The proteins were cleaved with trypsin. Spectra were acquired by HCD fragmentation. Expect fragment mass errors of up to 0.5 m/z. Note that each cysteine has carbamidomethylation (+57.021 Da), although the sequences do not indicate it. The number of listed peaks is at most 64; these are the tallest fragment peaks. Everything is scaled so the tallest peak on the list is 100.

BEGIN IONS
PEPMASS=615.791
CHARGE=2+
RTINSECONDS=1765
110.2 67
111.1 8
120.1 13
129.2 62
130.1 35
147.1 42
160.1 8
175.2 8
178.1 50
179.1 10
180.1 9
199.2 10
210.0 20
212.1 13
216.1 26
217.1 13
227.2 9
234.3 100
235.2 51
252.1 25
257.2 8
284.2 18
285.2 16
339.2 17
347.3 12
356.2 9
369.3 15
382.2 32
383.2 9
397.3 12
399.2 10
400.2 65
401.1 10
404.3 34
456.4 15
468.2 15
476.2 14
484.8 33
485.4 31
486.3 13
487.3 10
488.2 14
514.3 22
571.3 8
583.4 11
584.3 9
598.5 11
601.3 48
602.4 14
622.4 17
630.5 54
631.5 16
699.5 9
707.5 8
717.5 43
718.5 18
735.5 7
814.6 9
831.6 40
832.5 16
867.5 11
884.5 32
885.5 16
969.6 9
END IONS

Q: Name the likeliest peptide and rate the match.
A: DFHNSPEGISK
Estimated confidence: confident, 99%

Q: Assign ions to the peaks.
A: imm. H (110.2) | imm. F (120.1) | y1-H2O (129.2) | y1 (147.1) | y2 (234.3) | y3 (347.3) | b3-H2O (382.2) | b3-H2O isotope (383.2) | b3 (400.2) | b3 isotope (401.1) | y4 (404.3) | y9 2+ (484.8) | b4 (514.3) | b5-H2O (583.4) | b5 (601.3) | b5 isotope (602.4) | y6 (630.5) | y6 isotope (631.5) | y7-H2O (699.5) | y7 (717.5) | y7 isotope (718.5) | y8 (831.6) | y8 isotope (832.5) | b8-NH3 (867.5) | b8 (884.5) | b8 isotope (885.5)

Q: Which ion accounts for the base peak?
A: m/z 234.3 is identified as y2, representing the last 2 residues (SK), charge 1+.

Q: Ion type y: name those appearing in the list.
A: y1, y2, y3, y4, y6, y7, y8 and y9.

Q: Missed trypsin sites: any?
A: No missed sites.

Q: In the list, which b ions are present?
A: b3, b4, b5 and b8.